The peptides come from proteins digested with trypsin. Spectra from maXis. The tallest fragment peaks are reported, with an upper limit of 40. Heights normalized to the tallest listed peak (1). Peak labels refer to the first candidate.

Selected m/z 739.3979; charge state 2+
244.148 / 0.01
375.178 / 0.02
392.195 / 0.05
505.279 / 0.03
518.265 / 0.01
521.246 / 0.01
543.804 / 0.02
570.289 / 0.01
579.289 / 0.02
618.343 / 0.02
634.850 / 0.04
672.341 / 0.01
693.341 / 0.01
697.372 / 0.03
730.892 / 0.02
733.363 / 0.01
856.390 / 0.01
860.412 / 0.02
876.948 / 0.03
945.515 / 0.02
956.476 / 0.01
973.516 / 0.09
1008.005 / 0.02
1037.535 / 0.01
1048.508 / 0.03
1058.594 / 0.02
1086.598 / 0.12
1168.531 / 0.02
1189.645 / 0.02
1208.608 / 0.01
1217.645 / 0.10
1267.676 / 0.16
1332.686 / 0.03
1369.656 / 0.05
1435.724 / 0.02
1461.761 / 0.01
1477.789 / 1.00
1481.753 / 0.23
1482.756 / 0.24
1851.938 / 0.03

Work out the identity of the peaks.
392.195  y3
505.279  y4
1208.608  y9
697.372  b5
973.516  b7
1086.598  b8
543.804  b8++
1217.645  b9
579.289  b4-NH3
956.476  b7-NH3
945.515  a7
1189.645  a9
730.892  prec-NH3++
1477.789  prec

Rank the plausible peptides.
IRYYTYLIMNK
Confidence: firm
Other possibilities: none close

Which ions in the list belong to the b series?
b5, b7, b8 and b9.

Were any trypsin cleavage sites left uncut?
Number missed: 1, directly after R2.

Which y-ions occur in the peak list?
y3, y4 and y9.